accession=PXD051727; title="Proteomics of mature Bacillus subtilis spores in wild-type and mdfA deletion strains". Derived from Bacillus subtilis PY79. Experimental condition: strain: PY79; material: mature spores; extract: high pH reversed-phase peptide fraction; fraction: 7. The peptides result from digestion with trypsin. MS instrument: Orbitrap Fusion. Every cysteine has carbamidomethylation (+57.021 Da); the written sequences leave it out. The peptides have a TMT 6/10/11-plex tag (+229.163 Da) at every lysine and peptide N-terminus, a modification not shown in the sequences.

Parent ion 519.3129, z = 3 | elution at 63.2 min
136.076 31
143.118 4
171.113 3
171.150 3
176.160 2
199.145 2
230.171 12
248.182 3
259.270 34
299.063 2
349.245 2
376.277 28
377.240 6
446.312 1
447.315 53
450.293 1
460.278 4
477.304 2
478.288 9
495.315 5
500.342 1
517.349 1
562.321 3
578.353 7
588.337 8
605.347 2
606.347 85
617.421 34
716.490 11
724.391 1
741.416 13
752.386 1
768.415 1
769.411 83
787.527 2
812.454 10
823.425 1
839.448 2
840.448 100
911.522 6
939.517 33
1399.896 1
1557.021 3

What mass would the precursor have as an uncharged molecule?
M = (m/z − 1.00728) × 3 = 1554.917 Da.

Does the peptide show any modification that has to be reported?
No, there is none to report.

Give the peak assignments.
136.08: imm. Y, 143.12: int(AV-CO), 171.11: int(AV), 171.15: int(VV-CO), 199.15: int(VV), 230.17: cleaved tag, 349.25: a1, 376.28: y1, 377.24: b1, 447.32: y2, 450.29: a2, 460.28: b2-H2O, 478.29: b2, 500.34: y3-H2O, 578.35: a3, 588.34: b3-H2O, 606.35: b3, 617.42: y4, 716.49: y5, 741.42: a4, 752.39: b4-NH3, 769.41: b4, 787.53: y6, 812.45: a5, 823.43: b5-NH3, 840.45: b5, 911.52: a6, 939.52: b6

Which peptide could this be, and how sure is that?
FTQYAVVAAK
Posterior probability: 99%
Not ruled out: n/a

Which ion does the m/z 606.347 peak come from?
What appears at m/z 606.347 is b3, namely the first 3 residues (FTQ), charge 1+.